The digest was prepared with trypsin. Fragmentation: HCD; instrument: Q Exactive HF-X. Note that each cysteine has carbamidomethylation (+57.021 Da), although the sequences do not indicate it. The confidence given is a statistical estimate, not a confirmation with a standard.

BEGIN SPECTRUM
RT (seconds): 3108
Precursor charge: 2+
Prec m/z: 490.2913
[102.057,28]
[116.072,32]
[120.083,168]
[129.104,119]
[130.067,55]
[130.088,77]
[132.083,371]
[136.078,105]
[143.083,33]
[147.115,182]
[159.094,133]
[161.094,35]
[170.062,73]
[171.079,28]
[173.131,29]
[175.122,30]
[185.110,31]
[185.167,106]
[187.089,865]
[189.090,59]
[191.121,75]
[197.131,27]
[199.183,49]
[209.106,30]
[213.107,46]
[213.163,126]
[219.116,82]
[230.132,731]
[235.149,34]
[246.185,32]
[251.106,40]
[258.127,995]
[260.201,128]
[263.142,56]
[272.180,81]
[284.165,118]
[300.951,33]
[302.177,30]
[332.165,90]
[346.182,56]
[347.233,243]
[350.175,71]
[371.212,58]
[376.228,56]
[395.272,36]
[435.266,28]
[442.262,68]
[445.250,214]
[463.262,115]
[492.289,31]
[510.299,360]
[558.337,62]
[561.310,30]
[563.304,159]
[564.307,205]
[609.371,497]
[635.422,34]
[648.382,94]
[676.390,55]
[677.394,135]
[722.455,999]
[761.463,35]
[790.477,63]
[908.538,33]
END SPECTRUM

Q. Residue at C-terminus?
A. K, that is, lysine.

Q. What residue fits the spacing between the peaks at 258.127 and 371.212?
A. Peak-to-peak difference 113.085; matches leucine or isoleucine (L/I), residue mass 113.084.

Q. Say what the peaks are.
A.
147.115 → y1
260.201 → y2
347.233 → y3
510.299 → y4
609.371 → y5
722.455 → y6
908.538 → y7
258.127 → b2
371.212 → b3
129.104 → y1-H2O
130.088 → y1-NH3
492.289 → y4-H2O
230.132 → a2
185.167 → internal-IV-CO
213.163 → internal-IV
235.149 → internal-VY-CO
251.106 → internal-YS
263.142 → internal-VY
332.165 → internal-VYS-H2O
350.175 → internal-VYS
376.228 → internal-IVY
463.262 → internal-IVYS
136.078 → Imm-Y
159.094 → Imm-W

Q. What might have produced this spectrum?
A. AWIVYSIK (0.99)